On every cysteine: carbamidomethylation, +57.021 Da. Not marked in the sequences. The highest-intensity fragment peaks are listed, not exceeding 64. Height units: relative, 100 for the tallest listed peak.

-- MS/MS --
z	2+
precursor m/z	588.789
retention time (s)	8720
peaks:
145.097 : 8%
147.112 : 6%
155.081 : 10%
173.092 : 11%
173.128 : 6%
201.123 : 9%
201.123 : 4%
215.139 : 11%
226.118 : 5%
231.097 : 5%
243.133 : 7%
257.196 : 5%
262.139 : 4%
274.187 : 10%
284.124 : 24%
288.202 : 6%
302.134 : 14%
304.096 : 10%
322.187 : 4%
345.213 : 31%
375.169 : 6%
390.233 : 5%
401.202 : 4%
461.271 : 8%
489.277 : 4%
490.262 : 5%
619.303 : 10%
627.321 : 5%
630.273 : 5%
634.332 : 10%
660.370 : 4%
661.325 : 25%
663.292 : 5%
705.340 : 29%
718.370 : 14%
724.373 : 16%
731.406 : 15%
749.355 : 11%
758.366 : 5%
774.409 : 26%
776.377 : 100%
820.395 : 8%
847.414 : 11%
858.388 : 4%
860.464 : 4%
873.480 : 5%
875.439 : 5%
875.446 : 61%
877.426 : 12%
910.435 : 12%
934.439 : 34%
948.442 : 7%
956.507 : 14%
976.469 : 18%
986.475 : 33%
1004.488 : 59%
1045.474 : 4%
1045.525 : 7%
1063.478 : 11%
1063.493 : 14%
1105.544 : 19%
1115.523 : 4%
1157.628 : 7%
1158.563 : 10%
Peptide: ATEVADEAKDK 99%
PTMs: none
Formula: C48H81N13O21
Calculated mass: 1175.5670 Da
Backbone bonds with an ion: 9 of 10
Neutral mass: 1175.563 Da
Stretches of unproven order: D6-E7
Fragment ions:
y1: 147.112
y2: 262.139
y3: 390.233
y4: 461.271
y6: 705.340
y7: 776.377
y8: 875.446
y9: 1004.488
y10: 1105.544
b2: 173.092
b3: 302.134
b4: 401.202
y7-H2O: 758.366
y9-H2O: 986.475
b2-H2O: 155.081
b3-H2O: 284.124
a2: 145.097
int TE: 231.097

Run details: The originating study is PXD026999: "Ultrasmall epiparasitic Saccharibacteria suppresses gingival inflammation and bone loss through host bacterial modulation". The sample is from Schaalia odontolytica. Experimental condition: material: cell wall; medium: brain heart infusion (BHI) broth; time: 24 h growth; extract: mutanolysin-released cell wall proteins. Proteins were digested with trypsin. Instrument for these spectra: Orbitrap Fusion.